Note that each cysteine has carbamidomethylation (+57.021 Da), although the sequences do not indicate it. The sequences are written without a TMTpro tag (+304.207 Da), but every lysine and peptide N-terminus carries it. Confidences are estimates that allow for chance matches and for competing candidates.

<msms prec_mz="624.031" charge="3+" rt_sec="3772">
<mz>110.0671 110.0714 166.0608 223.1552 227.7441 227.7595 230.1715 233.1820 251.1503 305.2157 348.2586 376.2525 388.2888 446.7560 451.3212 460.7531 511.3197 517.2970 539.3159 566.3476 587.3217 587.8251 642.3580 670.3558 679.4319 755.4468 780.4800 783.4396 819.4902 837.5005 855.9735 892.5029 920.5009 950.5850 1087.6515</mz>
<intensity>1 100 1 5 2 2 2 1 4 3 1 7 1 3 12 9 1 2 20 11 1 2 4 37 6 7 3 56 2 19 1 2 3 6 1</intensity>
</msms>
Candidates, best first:
1. AYMLHIGTLDK (confident, 99%)
Intensity explained: 95% | Bond coverage: 10 of 10 | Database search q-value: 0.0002 | Precursor neutral mass: 1869.071 Da
Identified fragments: Imm-H at 110.0714; LH-CO internal at 223.1552; LH internal at 251.1503; whole tag at 305.2157; a1 at 348.2586; b1 at 376.2525; y1 at 451.3212; b5^2 at 460.7531; a2 at 511.3197; b6^2 at 517.2970; b2 at 539.3159; y2 at 566.3476; b8-H2O^2 at 587.3217; a3 at 642.3580; b3 at 670.3558; y3 at 679.4319; a4 at 755.4468; y4 at 780.4800; b4 at 783.4396; y5-H2O at 819.4902; y5 at 837.5005; a5 at 892.5029; b5 at 920.5009; y6 at 950.5850; y7 at 1087.6515

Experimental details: In terms of species, the sample is from Homo sapiens. Sample conditions: material: cells. Digestion of the proteins employed trypsin. The fragmentation method was HCD.